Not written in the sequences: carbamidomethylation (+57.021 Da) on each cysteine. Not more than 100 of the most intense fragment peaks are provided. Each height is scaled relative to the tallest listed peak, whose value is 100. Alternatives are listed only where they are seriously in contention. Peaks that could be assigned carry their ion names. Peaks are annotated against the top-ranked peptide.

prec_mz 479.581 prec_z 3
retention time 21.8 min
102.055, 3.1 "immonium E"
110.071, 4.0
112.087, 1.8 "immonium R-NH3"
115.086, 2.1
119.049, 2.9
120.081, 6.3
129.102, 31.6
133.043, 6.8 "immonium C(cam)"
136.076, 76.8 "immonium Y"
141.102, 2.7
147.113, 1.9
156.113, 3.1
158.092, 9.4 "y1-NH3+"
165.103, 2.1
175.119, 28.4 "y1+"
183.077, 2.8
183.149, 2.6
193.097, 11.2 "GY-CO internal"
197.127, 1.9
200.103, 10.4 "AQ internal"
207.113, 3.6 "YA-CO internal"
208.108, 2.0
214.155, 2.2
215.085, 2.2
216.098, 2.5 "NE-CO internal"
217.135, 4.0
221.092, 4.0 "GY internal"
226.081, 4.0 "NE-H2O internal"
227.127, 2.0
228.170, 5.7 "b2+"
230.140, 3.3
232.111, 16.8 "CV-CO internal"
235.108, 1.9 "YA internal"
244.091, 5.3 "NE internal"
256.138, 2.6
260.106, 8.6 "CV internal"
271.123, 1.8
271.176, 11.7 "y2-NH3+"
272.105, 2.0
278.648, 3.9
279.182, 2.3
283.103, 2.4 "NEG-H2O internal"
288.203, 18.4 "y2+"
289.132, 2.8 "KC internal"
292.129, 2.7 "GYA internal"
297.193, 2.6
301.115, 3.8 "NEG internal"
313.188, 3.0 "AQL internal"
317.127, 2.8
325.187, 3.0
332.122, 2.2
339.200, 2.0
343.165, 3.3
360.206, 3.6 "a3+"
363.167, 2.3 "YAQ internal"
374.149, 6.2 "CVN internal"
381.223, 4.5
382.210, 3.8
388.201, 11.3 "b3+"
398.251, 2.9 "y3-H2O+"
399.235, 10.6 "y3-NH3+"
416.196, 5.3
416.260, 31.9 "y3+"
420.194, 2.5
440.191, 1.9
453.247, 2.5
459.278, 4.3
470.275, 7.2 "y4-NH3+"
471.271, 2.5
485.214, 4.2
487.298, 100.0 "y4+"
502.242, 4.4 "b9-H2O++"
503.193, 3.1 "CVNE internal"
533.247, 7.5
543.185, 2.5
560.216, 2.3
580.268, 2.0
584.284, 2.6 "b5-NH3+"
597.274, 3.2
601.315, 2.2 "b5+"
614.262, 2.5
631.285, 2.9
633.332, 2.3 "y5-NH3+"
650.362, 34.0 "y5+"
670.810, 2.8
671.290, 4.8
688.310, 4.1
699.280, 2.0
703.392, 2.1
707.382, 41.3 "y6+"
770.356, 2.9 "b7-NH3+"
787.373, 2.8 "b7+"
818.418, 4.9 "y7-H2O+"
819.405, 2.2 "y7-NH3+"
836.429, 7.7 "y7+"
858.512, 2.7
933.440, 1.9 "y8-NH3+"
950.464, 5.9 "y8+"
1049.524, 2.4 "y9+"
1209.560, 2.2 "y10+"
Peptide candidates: {"VKCVNEGYAQLR": 0.98}
PTMs: only the fixed ones; Formula: C61H101N19O19S; Calculated monoisotopic mass: 1435.7242 Da; Order taken from the database: V1-K2

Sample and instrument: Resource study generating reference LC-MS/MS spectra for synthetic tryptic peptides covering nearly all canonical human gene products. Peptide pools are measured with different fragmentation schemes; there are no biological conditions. Sample conditions: run type: standard. Precursor fragmentation: HCD. Source: synthetic peptides.